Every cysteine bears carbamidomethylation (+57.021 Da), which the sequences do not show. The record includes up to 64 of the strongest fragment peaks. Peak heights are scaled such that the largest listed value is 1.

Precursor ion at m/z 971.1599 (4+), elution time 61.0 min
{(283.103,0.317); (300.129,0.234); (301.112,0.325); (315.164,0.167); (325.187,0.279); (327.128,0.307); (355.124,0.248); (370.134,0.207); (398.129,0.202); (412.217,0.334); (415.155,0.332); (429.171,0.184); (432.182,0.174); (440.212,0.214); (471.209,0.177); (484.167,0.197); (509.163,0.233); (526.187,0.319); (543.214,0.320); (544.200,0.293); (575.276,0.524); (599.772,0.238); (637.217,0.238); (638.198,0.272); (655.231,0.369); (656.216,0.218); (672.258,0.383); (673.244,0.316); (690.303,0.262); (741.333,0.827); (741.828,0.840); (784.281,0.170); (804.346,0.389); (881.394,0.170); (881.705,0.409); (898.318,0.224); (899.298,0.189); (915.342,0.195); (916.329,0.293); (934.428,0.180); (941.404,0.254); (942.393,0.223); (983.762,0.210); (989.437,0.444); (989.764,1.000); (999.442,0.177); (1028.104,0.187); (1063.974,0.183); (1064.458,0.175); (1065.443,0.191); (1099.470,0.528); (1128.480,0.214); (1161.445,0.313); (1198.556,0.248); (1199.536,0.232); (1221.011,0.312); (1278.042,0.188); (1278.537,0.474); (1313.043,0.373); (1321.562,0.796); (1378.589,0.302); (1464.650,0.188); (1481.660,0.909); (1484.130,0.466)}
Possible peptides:
1. DQGNQEQDPNISN(+0.98)GEEEEEKEPGEVGTHNDNQEGK: 35%
2. DQGNQEQDPNISNGEEEEEKEPGEVGTHNDNQEGK with an M+1 precursor: 20%
3. DQGNQEQDPN(+0.98)ISNGEEEEEKEPGEVGTHNDNQEGK: 15%
4. DQGNQ(+0.98)EQDPNISNGEEEEEKEPGEVGTHNDNQEGK: 10%
Measured neutral mass: 3880.610 Da
Fragment ions (first sequence): {"b3-H2O": 283.103, "int QGN": 300.129, "b3": 301.112, "y3-H2O": 315.164, "int PNI": 325.187, "int DPN": 327.128, "b4-NH3": 398.129, "int PNIS": 412.217, "b4": 415.155, "int GNQE": 429.171, "int DPNI": 440.212, "y8++": 471.209, "b5-NH3": 526.187, "b5": 543.214, "y5": 575.276, "y11++": 599.772, "b6-NH3": 655.231, "b6": 672.258, "y6": 690.303, "y14++": 741.333, "y14++ M+1": 741.828, "y7": 804.346, "y24+++": 881.705, "b8-NH3": 898.318, "b8": 915.342, "y17++": 934.428, "y8": 941.404, "y34++++": 942.393, "y27+++": 989.764, "y28+++": 1028.104, "y10": 1099.470, "y11": 1198.556, "y22++": 1221.011, "y23++": 1278.537, "y24-H2O++": 1313.043, "y25++": 1378.589, "y14-NH3": 1464.650, "y14": 1481.660, "y27++": 1484.130}

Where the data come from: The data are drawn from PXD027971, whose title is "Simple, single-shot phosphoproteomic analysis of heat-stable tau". The study's record names Macaca mulatta and Rattus norvegicus. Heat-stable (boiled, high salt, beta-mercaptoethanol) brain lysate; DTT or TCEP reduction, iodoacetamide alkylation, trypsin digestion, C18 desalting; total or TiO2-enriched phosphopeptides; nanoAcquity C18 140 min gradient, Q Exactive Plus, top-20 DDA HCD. Recorded for this sample: material: dorsolateral prefrontal cortex; time: 19.5 years of age; age group: aged, low tau phosphorylation; extract: heat-stable fraction, TiO2 phosphopeptide enrichment. Enzymatic digestion was performed using trypsin.